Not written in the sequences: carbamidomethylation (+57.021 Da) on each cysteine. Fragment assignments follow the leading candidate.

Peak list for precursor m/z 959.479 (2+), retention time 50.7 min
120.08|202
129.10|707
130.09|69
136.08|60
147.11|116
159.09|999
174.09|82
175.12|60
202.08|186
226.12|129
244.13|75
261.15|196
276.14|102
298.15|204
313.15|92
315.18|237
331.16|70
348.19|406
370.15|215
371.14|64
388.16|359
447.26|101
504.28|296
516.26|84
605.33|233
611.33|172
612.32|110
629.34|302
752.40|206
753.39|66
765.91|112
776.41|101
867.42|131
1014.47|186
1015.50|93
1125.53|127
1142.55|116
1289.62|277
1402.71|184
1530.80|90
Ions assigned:
mz,ion
147.11,y1 +K
261.15,y2 +N
348.19,y3 +S
447.26,y4 +V
504.28,y5 +G
605.33,y6 +T
752.40,y7 +F
867.42,y8 +D
1014.47,y9 +F
1142.55,y10 +Q
1289.62,y11 +F
1402.71,y12 +L
1530.80,y13 +K
765.91,y13²⁺
202.08,b2 +NS
388.16,b3 +W
516.26,b4 +K
629.34,b5 +L
776.41,b6 +F
129.10,y1-H2O
130.09,y1-NH3
244.13,y2-NH3
331.16,y3-NH3
1125.53,y10-NH3
370.15,b3-H2O
371.14,b3-NH3
611.33,b5-H2O
612.32,b5-NH3
174.09,a2
276.14,int FQ
315.18,int WK
120.08,immonium F
159.09,immonium W
Match: NSWKLFQFDFTGVSNK (confident)
Modifications: none | Formula: C90H128N22O25 | Intensity explained: 91% | Neutral mass: 1916.943 Da

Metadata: Sample conditions: run type: standard. The experiment used HCD for fragmentation. Origin: chemical peptide synthesis.